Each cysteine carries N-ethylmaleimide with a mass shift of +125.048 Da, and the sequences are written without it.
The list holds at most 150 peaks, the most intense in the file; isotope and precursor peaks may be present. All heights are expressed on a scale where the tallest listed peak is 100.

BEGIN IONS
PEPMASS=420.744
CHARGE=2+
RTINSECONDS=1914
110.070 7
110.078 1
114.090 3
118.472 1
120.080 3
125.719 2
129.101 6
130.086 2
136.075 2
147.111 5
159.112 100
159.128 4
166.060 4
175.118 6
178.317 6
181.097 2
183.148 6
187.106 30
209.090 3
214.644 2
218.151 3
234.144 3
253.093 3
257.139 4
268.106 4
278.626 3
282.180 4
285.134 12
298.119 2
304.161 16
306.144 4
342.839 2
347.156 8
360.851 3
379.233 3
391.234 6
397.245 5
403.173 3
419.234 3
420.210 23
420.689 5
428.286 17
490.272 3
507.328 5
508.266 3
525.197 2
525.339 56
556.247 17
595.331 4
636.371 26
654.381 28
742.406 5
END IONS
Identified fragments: 147.111 [y1]; 218.151 [y2]; 428.286 [y4]; 214.644 [y4++]; 525.339 [y5]; 654.381 [y6]; 187.106 [b2]; 129.101 [y1-H2O]; 130.086 [y1-NH3]; 636.371 [y6-H2O]; 159.112 [a2]; 282.180 [int(PLA)]; 379.233 [int(PPLA)]
Peptide: SVEPPLAK - 95%
PTMs: none | Order taken from the database: S1-V2, P5-L6

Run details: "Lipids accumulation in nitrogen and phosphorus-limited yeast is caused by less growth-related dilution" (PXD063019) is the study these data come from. The study covers Yarrowia lipolytica and Rhodotorula toruloides. Recorded for this sample: strain: IFO0880; material: cells; method: label-free data-dependent acquisition, Orbitrap Fusion Lumos. The sample was digested using trypsin. Spectra were acquired by HCD fragmentation.